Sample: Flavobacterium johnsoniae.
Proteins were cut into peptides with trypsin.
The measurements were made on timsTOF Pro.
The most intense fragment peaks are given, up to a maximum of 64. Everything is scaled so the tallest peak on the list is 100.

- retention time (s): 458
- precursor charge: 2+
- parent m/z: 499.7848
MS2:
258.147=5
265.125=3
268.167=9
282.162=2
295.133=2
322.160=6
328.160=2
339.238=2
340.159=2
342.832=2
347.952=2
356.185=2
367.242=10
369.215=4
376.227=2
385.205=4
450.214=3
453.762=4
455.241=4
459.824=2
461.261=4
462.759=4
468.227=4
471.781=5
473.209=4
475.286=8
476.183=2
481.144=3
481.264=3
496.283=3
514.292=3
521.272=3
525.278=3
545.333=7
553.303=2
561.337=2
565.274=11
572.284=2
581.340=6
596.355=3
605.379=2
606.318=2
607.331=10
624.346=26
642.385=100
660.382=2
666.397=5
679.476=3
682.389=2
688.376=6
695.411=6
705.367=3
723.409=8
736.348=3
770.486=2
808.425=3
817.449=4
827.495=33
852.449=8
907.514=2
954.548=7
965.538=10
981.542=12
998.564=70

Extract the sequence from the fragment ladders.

Precursor record: m/z 499.7848 | charge 2+ | neutral mass 997.555 Da.

For the y series, read from the C-terminus and start from water plus a proton (19.018):
y? 545.333: +526.315 = an unread stretch
y? 642.385: +97.052 = P
y? 770.486: +128.101 = K
y? 827.495: +57.009 = G
What remains between the final y ion and the whole peptide (MH+)? 171.07 = a gap consistent with G + N

Reading the b ions from the N-terminus, with a proton (1.007) as the start:
b? 525.278: +524.271 = an unread stretch
b? 624.346: +99.068 = V
b? 723.409: +99.063 = V
b? 852.449: +129.040 = E
Remainder from the last b ion to MH+ minus water: 128.10 = K

Joining the ladders at b 525.278 and y 545.333: 71.04 = A

That gives [171.07]GKPAVVEK; these steps do not settle the rest.

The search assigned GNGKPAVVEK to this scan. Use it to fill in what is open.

The gap of 171.07 is GN, calculated 171.064.
Peptide mass: 997.556 Da (calculated).

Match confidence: 0.99
Fragment matches: 258.147 (y2-H2O), 268.167 (int(PAV)), 340.159 (b4-NH3), 462.759 (y9-NH3 2+), 525.278 (b6), 545.333 (y5), 596.355 (a7), 607.331 (b7-NH3), 624.346 (b7), 642.385 (y6), 723.409 (b8), 770.486 (y7), 827.495 (y8), 852.449 (b9), 998.564 (parent)